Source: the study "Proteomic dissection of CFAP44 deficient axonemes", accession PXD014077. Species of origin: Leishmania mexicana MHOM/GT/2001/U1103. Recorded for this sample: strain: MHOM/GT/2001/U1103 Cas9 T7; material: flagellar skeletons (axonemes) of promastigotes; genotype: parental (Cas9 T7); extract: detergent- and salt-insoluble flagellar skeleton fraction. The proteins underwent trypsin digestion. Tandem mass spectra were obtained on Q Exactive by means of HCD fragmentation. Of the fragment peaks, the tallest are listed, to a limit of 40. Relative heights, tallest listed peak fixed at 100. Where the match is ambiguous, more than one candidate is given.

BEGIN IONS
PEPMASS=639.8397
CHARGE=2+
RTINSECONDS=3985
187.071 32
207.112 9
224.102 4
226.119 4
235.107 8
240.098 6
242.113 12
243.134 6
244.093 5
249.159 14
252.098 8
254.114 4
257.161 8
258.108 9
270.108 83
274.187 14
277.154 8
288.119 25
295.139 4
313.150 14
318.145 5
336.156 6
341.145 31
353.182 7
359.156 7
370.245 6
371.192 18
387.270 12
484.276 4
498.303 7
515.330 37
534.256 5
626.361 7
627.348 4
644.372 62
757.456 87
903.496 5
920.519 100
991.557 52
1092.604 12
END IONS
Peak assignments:
920.519  y7
757.456  y6
270.108  b3-H2O
644.372  y5
991.557  y8
515.330  y4
187.071  b2
341.145  b4-H2O
288.119  b3
371.192  int(LEQ)
274.187  y2
249.159  int(YL-CO)
1092.604  y9
387.270  y3
207.112  int(AY-CO)
258.108  int(EQ)
277.154  int(YL)
235.107  int(AY)
257.161  y2-NH3
626.361  y5-H2O
353.182  int(LEQ-H2O)
498.303  y4-NH3
359.156  b4
370.245  y3-NH3
243.134  int(LE)
240.098  int(EQ-H2O)
336.156  int(TAY)
318.145  int(TAY-H2O)
534.256  int(YLEQ)
903.496  y7-NH3
484.276  int(LEQL)
627.348  y5-NH3
Leading candidate: DATAYLEQLVR [almost certain]
PTMs: none | Monoisotopic mass: 1277.6616 Da | Error: +2.6 ppm | Matched intensity: 93% | Backbone bonds with an ion: 8 of 10 | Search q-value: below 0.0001 | Source protein: Cilia- and flagella-associated protein 206 (LMXM_36_6030, E9AU38) | Protein positions: 313-323 | Species: Leishmania mexicana | Neutral mass: 1277.665 Da